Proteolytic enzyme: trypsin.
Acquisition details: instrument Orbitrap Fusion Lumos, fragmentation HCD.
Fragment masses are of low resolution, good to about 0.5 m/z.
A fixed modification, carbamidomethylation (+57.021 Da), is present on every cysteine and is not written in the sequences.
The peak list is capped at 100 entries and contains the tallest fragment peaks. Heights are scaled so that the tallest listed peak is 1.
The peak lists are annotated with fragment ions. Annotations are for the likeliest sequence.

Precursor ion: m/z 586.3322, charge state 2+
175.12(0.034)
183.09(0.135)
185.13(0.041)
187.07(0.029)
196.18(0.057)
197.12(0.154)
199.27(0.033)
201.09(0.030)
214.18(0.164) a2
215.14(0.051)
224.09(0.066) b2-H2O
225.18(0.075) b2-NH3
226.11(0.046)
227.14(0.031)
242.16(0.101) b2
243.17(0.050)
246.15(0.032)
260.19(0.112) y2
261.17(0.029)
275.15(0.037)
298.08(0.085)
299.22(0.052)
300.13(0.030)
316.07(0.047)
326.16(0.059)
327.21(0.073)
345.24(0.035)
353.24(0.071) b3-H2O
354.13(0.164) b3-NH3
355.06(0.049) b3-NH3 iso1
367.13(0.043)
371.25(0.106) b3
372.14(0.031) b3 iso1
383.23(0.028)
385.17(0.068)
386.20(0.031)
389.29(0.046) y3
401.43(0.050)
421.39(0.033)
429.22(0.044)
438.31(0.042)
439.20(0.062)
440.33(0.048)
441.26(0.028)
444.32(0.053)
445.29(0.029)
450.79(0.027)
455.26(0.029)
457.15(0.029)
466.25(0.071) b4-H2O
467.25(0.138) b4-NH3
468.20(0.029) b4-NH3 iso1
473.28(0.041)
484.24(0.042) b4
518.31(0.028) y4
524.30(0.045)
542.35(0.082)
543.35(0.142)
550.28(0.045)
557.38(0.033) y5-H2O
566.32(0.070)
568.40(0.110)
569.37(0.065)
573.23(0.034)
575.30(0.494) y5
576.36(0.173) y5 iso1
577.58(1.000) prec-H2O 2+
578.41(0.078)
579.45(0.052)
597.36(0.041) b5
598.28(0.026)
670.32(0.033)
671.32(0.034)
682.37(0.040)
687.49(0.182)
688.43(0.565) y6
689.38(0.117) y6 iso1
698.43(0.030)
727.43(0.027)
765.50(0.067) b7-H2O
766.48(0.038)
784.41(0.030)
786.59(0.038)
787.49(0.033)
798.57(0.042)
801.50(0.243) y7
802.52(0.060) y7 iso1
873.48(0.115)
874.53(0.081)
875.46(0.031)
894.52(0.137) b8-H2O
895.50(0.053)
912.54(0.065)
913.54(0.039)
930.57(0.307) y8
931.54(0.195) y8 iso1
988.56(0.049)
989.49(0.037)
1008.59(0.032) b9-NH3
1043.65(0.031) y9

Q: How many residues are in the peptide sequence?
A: Length: 10 residues.

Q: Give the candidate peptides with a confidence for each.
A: {"QLEILGEELK": "confident"}